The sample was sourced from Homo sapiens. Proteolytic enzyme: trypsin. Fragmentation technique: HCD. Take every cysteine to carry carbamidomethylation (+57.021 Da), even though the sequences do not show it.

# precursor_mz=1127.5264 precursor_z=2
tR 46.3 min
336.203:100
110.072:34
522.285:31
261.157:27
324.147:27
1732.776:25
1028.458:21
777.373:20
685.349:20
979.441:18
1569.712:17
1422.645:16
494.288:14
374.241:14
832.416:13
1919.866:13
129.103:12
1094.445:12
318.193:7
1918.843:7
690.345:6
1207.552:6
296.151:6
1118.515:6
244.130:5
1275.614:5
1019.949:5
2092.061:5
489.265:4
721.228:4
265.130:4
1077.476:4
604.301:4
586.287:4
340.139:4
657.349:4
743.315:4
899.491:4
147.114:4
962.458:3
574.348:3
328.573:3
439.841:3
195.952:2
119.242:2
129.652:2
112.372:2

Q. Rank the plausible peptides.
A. VVHWYFSQLDSN[+0.9840]SSNDINK
Confidence: near certain
Competing matches: nothing close

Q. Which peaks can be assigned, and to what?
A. 110.072 is imm(H), 129.103 is y1-H2O, 147.114 is y1, 244.130 is y2-NH3, 261.157 is y2, 296.151 is int. HW-CO, 318.193 is b3-H2O, 324.147 is int. HW, 336.203 is b3, 374.241 is y3, 489.265 is y4, 494.288 is a4, 522.285 is b4, 586.287 is y5-NH3, 657.349 is a5, 685.349 is b5, 690.345 is y6, 777.373 is y7, 832.416 is b6, 979.441 is y9, 1019.949 is y17-NH3²⁺, 1028.458 is y17²⁺, 1118.515 is precursor-H2O²⁺, 1207.552 is y11, 1275.614 is b10, 1422.645 is y13, 1569.712 is y14, 1732.776 is y15, 1918.843 is y16